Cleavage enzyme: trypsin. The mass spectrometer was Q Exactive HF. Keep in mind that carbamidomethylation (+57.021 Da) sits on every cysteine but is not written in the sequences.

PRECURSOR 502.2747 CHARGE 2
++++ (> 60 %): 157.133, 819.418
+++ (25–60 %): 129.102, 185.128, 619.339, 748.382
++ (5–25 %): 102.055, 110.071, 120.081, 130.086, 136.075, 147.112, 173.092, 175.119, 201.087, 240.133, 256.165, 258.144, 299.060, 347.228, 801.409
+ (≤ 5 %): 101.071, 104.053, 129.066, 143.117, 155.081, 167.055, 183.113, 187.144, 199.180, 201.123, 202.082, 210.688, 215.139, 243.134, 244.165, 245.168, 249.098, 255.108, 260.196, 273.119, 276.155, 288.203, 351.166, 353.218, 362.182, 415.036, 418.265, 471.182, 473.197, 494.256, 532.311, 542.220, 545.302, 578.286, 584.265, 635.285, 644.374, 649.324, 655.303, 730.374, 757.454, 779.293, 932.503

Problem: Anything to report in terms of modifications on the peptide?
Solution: No.

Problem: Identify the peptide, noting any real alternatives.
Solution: ALAESNASLK
Confidence: 0.99
Close rivals: -

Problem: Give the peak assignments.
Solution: [(102.055, "immonium E"), (129.102, "y1-H2O"), (130.086, "y1-NH3"), (147.112, "y1"), (157.133, "a2"), (173.092, "internal-AE-CO"), (183.113, "internal-SL-H2O"), (185.128, "b2"), (201.087, "internal-AE"), (201.123, "internal-SL"), (202.082, "internal-SN"), (255.108, "internal-SNA-H2O"), (256.165, "b3"), (258.144, "y5-NH3++"), (260.196, "y2"), (273.119, "internal-SNA"), (347.228, "y3"), (418.265, "y4"), (532.311, "y5"), (619.339, "y6"), (730.374, "y7-H2O"), (748.382, "y7"), (801.409, "y8-H2O"), (819.418, "y8"), (932.503, "y9")]

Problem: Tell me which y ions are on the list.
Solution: y1, y2, y3, y4, y5, y6, y7, y8 and y9.

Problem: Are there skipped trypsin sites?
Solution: Missed cleavages: none.

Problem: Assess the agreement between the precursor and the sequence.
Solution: From the calculated m/z, 502.2746, an error of +0.3 ppm follows.